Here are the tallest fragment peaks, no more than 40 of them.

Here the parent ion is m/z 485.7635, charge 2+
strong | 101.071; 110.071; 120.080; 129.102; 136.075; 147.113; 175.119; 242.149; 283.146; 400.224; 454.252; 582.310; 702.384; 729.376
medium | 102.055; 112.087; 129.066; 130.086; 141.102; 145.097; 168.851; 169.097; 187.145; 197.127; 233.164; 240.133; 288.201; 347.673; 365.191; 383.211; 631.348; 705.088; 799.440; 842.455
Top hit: GALFQAHAR
ID confidence: very high, 99%
Chemical formula: C43H67N15O11
Precursor mass error: -2.1 ppm
Matched intensity: 53%
Backbone bonds with an ion: 6 of 8
Residues the ladder does not order: G1-A2, H7-A8
Peak labels: a2+ (101.07); imm H (110.07); imm R-NH3 (112.09); imm F (120.08); b2+ (129.07); y1+ (175.12); b3+ (242.15); y5-NH3++ (283.15); y6++ (365.19); y3+ (383.21); y4+ (454.25); y5+ (582.31); y6+ (729.38); y7+ (842.46)

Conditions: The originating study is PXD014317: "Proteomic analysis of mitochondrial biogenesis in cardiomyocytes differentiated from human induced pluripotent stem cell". The study covers Homo sapiens and Mus musculus. Sample details: material: iPSC-derived cardiomyocytes; time: day 105 of differentiation; extract: mitochondria-enriched protein extract. Enzyme used for proteolysis: trypsin. Acquisition was done on Q Exactive.